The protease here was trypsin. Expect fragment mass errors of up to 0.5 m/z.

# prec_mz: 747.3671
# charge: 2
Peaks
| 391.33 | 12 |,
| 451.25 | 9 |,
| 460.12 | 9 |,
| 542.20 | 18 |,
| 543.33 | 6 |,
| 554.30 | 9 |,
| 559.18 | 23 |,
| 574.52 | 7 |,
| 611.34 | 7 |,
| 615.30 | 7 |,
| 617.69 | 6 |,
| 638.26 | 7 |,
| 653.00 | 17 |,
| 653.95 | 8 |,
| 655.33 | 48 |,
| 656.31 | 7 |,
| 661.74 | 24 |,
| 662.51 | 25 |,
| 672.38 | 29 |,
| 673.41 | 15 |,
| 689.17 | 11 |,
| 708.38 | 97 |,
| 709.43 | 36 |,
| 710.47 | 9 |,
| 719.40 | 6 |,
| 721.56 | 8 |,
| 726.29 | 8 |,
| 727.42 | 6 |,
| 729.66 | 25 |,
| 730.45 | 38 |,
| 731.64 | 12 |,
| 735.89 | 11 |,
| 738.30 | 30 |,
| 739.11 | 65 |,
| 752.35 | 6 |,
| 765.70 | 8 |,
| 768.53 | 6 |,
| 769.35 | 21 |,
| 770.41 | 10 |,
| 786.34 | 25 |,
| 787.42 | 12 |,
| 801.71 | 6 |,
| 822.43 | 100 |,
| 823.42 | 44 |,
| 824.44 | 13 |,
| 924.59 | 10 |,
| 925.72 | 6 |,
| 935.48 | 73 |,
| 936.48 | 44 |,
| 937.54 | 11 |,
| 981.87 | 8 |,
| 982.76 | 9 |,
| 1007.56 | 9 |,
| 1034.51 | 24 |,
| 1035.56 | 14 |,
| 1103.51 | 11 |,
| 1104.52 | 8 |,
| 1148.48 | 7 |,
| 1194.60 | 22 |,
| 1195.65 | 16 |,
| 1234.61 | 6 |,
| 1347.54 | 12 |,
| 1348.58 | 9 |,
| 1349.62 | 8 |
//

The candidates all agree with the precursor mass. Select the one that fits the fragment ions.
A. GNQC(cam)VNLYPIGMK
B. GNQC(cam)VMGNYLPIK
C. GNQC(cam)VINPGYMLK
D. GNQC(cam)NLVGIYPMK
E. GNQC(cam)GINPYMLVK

C. b and y ions matched to peaks: 10 for A, 8 for B, 16 for C, 8 for D and 6 for E.

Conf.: high
Interpreted peaks: [(391.33, "y3 +MLK"), (554.30, "y4 +Y"), (611.34, "y5 +G"), (708.38, "y6 +P"), (822.43, "y7 +N"), (935.48, "y8 +I"), (1034.51, "y9 +V"), (1194.60, "y10 +C(cam)"), (661.74, "y11^2 +Q"), (460.12, "b4"), (559.18, "b5 +V"), (672.38, "b6 +I"), (786.34, "b7 +N"), (1103.51, "b10 +PGY"), (1234.61, "b11 +M"), (1347.54, "b12 +L"), (542.20, "b5-17"), (769.35, "b7-17"), (738.30, "precursor-18^2"), (543.33, "b5-17 iso1"), (673.41, "b6 iso1"), (709.43, "y6 iso1"), (770.41, "b7-17 iso1"), (787.42, "b7 iso1"), (823.42, "y7 iso1"), (936.48, "y8 iso1"), (1035.56, "y9 iso1"), (1104.52, "b10 iso1"), (1195.65, "y10 iso1"), (1348.58, "b12 iso1")]